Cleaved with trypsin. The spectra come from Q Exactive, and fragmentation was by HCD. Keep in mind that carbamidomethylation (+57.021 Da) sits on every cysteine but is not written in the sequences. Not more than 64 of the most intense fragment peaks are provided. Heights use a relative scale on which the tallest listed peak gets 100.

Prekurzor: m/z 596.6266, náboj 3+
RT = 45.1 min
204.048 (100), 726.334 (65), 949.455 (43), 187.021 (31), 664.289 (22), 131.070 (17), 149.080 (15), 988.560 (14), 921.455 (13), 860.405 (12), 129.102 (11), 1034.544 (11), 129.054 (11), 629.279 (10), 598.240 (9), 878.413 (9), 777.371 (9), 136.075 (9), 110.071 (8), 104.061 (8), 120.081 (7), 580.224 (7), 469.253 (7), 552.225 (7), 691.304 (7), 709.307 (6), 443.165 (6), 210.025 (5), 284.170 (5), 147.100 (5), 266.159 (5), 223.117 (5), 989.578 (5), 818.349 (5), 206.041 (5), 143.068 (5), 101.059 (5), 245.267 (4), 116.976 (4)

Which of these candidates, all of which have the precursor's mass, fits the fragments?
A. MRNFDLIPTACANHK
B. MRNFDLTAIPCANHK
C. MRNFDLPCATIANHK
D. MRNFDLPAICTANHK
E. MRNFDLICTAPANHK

Option B, MRNFDLTAIPCANHK.

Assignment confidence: near certain
Explained peaks:
  110.07 immonium H
  120.08 immonium F
  129.10 y1-H2O
  266.16 y2-H2O
  284.17 y2
  469.25 y4
  629.28 y5
  664.29 b5
  709.31 y6-NH3
  726.33 y6
  777.37 b6
  860.41 b7-H2O
  878.41 b7
  921.46 a8
  949.46 b8